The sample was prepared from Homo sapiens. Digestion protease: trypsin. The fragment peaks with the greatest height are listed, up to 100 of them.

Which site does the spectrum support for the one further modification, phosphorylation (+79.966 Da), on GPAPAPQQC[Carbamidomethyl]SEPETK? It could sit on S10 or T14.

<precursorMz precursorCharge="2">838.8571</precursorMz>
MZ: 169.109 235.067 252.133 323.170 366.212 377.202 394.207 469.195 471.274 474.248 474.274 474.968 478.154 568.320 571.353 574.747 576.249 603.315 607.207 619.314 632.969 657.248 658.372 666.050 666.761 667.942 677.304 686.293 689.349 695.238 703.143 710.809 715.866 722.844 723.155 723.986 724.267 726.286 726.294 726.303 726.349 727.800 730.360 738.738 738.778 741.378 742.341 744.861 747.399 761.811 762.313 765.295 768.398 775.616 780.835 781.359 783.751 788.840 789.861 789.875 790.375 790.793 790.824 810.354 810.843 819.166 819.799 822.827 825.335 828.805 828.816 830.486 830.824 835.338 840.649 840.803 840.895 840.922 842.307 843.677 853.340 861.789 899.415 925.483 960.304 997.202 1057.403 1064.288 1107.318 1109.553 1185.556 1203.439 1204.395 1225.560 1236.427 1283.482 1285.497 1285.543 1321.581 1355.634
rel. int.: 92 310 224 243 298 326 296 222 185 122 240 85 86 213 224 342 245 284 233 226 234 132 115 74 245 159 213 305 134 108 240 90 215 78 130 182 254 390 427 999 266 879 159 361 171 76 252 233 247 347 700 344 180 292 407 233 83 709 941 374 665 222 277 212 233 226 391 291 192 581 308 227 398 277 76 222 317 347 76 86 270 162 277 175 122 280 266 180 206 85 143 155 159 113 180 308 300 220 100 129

The signal assigned to y3+ at 377.202, y4+ at 474.248 and b11+ at 1203.439 is compatible with S10 and not with T14. The peptide is GPAPAPQQC[Carbamidomethyl]S[Phospho]EPETK, with the modification on S10.

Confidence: high
Marked peaks:
* 323.170 = b4+
* 366.212 = a5+
* 377.202 = y3+
* 394.207 = b5+
* 474.248 = y4+
* 619.314 = b7+
* 677.304 = y12-H3PO4++
* 726.294 = y12++
* 730.360 = b8-NH3+
* 761.811 = y13++
* 789.861 = precursor-H3PO4++
* 810.354 = y14++
* 1203.439 = b11+
* 1283.482 = y10+